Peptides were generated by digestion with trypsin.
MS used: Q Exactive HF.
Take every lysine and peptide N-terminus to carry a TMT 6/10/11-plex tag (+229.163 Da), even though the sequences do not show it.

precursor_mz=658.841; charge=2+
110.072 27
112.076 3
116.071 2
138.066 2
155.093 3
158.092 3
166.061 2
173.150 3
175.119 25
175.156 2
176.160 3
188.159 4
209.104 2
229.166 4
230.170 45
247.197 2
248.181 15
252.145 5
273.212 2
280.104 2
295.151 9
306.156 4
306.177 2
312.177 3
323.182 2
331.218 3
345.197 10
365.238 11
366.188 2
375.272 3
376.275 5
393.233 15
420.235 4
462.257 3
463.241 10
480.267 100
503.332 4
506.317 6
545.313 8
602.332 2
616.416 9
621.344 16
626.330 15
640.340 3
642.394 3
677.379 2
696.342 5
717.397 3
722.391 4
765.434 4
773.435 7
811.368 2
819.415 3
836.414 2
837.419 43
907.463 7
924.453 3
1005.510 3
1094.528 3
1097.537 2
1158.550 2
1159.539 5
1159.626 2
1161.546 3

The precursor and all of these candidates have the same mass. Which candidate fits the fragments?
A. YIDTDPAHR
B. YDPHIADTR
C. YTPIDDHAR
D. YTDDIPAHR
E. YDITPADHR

A. Matched fragment ions of the b and y series: 12 for A, 3 for B, 4 for C, 7 for D and 9 for E.

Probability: 99%
Marked peaks: 175.119: y1 +R, 312.177: y2 +H, 480.267: y4 +PA, 696.342: y6 +TD, 811.368: y7 +D, 924.453: y8 +I, 393.233: b1 +Y, 506.317: b2 +I, 621.344: b3 +D, 722.391: b4 +T, 837.419: b5 +D, 1005.510: b7 +PA, 158.092: y1-NH3, 295.151: y2-NH3, 366.188: y3-NH3, 462.257: y4-H2O, 463.241: y4-NH3, 819.415: b5-H2O, 365.238: a1, 209.104: int(AH), 306.156: int(PAH), 110.072: Imm-H, 230.170: intact tag